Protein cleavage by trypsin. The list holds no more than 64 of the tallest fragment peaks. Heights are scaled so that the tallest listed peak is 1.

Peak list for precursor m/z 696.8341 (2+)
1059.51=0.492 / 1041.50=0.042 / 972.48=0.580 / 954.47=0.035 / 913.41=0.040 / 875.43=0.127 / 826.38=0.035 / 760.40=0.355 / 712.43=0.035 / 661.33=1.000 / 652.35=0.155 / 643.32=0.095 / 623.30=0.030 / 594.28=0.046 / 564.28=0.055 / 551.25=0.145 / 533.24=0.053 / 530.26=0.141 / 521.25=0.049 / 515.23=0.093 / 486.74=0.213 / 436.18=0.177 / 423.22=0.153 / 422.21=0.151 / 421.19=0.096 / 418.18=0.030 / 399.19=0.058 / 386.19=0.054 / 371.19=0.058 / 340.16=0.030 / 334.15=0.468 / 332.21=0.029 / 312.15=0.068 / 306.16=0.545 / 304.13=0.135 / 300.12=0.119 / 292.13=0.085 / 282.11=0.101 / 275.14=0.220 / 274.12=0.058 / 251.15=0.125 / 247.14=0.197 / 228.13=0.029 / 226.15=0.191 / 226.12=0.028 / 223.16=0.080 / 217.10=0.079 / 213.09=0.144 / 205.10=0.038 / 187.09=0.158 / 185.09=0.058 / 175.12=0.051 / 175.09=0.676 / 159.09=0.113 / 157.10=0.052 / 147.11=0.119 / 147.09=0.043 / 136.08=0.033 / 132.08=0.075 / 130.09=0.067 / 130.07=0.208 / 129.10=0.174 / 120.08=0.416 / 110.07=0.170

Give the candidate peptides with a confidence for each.
FWSPDVPKC[+57.0215]EK - confident

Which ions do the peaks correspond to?
mz,ion
120.08,Imm-F
129.10,y(1)-H2O
130.09,y(1)-NH3
147.11,y(1)
157.10,int SP-CO
159.09,Imm-W
185.09,int SP
213.09,int PD
226.15,int PK
274.12,int WS
282.11,int SPD-H2O
300.12,int SPD
306.16,a(2)
312.15,int PDV
334.15,b(2)
386.19,int PKC[+57.0215]
399.19,int SPDV
418.18,y(3)-H2O
421.19,b(3)
436.18,y(3)
486.74,y(8) 2+
515.23,int PKC[+57.0215]E
521.25,y(9)-H2O 2+
530.26,y(9) 2+
564.28,y(4)
623.30,y(10) 2+
643.32,y(5)-H2O
661.33,y(5)
760.40,y(6)
875.43,y(7)
954.47,y(8)-H2O
972.48,y(8)
1041.50,y(9)-H2O
1059.51,y(9)

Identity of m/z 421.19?
The peak at m/z 421.19 belongs to b(3), i.e. the first 3 residues (FWS), charge 1+.